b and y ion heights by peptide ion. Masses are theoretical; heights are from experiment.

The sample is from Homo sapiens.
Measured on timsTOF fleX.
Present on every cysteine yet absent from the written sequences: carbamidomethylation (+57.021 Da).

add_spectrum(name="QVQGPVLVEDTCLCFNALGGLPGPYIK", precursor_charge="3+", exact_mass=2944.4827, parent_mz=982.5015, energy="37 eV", peaks=[(901.514, 999, "y9"), (950.531, 779, "b9"), (1014.598, 965, "y10"), (1267.145, 779, "y23^2+")])

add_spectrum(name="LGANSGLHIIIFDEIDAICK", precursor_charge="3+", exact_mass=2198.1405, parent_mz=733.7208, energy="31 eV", peaks=[(848.418, 130, "y7"), (850.458, 231, "y14^2+"), (863.473, 342, "b9"), (878.969, 222, "y15^2+"), (922.485, 999, "y16^2+"), (963.445, 435, "y8"), (976.557, 250, "b10"), (979.506, 231, "y17^2+"), (1015.025, 250, "y18^2+"), (1027.025, 222, "b19^2+"), (1043.536, 916, "y19^2+"), (1089.641, 361, "b11"), (1110.514, 351, "y9")])

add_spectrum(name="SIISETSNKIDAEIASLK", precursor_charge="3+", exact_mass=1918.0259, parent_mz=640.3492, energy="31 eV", peaks=[(803.420, 151, "y15^2+"), (846.457, 757, "y8"), (859.962, 984, "y16^2+"), (916.504, 999, "y17^2+"), (959.541, 182, "y9"), (1087.636, 409, "y10")])

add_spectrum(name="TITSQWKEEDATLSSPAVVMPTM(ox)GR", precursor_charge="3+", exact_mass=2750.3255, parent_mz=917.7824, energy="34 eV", peaks=[(906.454, 135, "y8"), (923.447, 584, "b17^2+"), (972.981, 999, "b18^2+"), (977.491, 662, "y9"), (1022.515, 651, "b19^2+"), (1074.543, 258, "y10"), (1103.537, 359, "b9"), (1161.575, 326, "y11")])

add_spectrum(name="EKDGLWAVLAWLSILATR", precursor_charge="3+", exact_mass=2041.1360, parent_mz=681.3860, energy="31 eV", peaks=[(899.462, 480, "b8"), (959.567, 941, "y8"), (1012.546, 999, "b9"), (1030.604, 864, "y9"), (1083.583, 423, "b10")])

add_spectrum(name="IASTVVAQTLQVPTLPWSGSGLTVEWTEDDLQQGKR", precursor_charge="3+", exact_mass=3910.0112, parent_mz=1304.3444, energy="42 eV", peaks=[(852.913, 609, "y14^2+"), (871.488, 266, "b9"), (1009.993, 999, "y18^2+"), (1112.631, 514, "b11"), (1211.699, 285, "b12")])